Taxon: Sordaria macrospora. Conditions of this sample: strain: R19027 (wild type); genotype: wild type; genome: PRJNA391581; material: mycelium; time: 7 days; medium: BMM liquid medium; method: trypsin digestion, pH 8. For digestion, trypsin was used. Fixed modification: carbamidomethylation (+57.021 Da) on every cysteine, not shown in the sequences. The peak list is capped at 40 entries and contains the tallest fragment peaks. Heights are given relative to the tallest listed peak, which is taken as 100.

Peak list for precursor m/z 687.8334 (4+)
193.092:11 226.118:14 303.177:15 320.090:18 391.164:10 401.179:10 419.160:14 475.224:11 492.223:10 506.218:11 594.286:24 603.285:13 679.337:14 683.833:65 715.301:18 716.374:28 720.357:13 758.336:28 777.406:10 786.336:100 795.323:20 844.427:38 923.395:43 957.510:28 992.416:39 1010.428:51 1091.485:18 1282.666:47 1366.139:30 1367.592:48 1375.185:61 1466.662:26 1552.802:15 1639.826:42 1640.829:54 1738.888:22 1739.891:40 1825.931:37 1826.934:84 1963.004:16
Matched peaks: 1282.666 y12, 1552.802 y15, 1639.826 y16, 1738.888 y17, 1825.931 y18, 1963.004 y19, 401.179 b3, 715.301 b7, 786.336 b8, 923.395 b9, 1010.428 b10, 1367.592 b14, 1466.662 b15, 992.416 b10-H2O, 1091.485 b11-H2O, 226.118 int. PQ, 594.286 int. PQVGPN[Deamidated], 1640.829 y16 iso1, 1739.891 y17 iso1
Peptide call: REDEGGAAHSVSNGVPQVGPN[Deamidated]GFGRPR
Confidence in the match: weak, 60%
Could also be: REDEGGAAHSVSNGVPQ[Deamidated]VGPNGFGRPR - very weak, 10%
The doubt is over which residue is modified.
Observed mass: 2747.304 Da